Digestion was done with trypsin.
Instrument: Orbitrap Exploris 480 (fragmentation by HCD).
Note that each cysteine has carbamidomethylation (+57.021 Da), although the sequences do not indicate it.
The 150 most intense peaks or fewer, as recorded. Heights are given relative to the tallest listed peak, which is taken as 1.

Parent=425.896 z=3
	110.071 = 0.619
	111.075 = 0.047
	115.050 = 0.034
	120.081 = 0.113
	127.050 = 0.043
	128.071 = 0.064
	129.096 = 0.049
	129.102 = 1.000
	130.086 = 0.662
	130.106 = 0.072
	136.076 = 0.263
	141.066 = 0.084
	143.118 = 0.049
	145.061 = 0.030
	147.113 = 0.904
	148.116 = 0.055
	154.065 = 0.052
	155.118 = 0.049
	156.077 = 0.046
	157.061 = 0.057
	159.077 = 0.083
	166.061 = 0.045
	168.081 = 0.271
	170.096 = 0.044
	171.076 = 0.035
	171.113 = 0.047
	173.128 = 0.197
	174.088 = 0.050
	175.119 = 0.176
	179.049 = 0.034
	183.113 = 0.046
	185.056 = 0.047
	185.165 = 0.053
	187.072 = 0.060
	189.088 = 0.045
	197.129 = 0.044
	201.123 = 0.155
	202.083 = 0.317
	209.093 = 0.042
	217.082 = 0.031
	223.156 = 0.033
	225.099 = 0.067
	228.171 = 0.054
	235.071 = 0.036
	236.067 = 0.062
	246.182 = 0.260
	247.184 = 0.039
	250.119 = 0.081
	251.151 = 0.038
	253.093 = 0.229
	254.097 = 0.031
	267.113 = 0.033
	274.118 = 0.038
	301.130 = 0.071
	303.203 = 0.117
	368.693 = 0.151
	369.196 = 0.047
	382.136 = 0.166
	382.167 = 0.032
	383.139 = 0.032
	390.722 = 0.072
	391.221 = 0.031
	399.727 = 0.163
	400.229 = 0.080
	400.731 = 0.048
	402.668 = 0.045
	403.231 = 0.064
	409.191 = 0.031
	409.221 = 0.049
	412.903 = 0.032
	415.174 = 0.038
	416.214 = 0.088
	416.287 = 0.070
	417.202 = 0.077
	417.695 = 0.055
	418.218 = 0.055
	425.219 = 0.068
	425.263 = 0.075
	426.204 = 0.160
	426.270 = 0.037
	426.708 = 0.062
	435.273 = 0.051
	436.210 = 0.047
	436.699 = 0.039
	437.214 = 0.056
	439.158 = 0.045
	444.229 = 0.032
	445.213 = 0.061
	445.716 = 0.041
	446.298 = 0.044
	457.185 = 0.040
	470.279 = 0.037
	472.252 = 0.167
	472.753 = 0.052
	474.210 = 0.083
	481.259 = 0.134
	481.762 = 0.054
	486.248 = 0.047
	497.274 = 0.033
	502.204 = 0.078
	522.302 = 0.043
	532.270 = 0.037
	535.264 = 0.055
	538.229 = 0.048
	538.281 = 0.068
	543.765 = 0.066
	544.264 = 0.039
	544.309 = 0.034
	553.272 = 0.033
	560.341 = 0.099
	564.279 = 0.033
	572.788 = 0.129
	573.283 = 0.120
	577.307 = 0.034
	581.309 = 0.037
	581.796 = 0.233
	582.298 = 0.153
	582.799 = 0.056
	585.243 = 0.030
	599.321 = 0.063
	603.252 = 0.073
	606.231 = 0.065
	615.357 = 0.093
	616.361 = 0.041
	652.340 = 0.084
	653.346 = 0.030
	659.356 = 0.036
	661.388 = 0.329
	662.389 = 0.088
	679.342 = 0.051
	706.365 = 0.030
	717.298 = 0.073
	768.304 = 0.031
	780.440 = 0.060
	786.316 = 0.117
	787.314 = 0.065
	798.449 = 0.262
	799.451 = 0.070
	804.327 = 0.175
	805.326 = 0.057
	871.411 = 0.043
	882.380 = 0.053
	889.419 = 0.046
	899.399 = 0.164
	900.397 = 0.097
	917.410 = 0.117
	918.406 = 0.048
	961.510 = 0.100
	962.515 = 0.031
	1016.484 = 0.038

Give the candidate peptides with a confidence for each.
1. LSNYHTNSLVK (confident)

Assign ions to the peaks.
129.102: y1-H2O; 147.113: y1; 130.086: y1-NH3; 110.071: immonium H; 661.388: y6; 202.083: internal SN; 136.076: immonium Y; 798.449: y7; 246.182: y2; 581.796: y10++; 173.128: a2; 472.252: y8-H2O++; 899.399: b8-H2O; 399.727: y7++; 201.123: b2; 582.298: y10++ iso1; 481.259: y8++; 572.788: y10-H2O++; 917.410: b8; 961.510: y8; 560.341: y5; 900.397: b8-H2O iso1; 416.214: internal TNSL; 662.389: y6 iso1; 400.229: y7++ iso1; 502.204: internal SNYH; 390.722: y7-H2O++; 130.106: y1-H2O iso1; 301.130: internal YH; 799.451: y7 iso1; 538.281: y9++; 780.440: y7-H2O; 582.799: y10++ iso2; 148.116: y1 iso1; 481.762: y8++ iso1; 228.171: y2-H2O; 472.753: y8-H2O++ iso1; 174.088: internal SN-CO; 400.731: y7++ iso2; 918.406: b8 iso1; 111.075: immonium H iso1; 183.113: b2-H2O; 889.419: a8; 446.298: y4; 247.184: y2 iso1; 415.174: internal NYH; 962.515: y8 iso1; 391.221: y7-H2O++ iso1

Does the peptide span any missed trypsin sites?
It has none.

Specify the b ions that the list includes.
b2 and b8.

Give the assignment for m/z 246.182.
The signal at m/z 246.182 is annotated y2: the last 2 residues (VK), charge 1+.

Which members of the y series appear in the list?
y1, y2, y4, y5, y6, y7, y8, y9 and y10.